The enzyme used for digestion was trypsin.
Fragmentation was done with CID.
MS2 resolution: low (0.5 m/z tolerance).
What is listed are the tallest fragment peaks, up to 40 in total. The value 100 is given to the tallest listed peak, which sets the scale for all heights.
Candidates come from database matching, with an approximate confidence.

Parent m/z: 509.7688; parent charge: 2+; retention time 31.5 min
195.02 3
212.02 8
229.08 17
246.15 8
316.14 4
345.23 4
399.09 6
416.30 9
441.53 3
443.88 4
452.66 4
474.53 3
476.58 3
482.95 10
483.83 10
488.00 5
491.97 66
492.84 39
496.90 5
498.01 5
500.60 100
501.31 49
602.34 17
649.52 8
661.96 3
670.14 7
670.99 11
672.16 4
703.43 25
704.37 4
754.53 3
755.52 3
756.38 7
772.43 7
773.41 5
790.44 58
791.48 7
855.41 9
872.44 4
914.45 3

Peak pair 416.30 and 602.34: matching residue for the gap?
The peaks are 186.04 apart, matching tryptophan (W) with residue mass 186.08.

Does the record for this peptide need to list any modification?
No, none to report.

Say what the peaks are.
  246.15 y2 +VK
  345.23 y3 +V
  416.30 y4 +A
  602.34 y5 +W
  703.43 y6 +T
  790.44 y7 +S
  452.66 y8 2+ +N
  229.08 b2 +NN
  316.14 b3 +S
  872.44 b8
  772.43 y7-H2O
  212.02 b2-NH3
  399.09 b4-H2O
  756.38 b7-NH3
  855.41 b8-NH3
  500.60 prec-H2O 2+
  704.37 y6 isotope
  791.48 y7 isotope

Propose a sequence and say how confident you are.
NNSTWAVVK, confident, 99%

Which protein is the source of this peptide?
Permease (SAMN02745229_03969, A0A1M6FTV0, Butyrivibrio fibrisolvens), residues 441 to 449.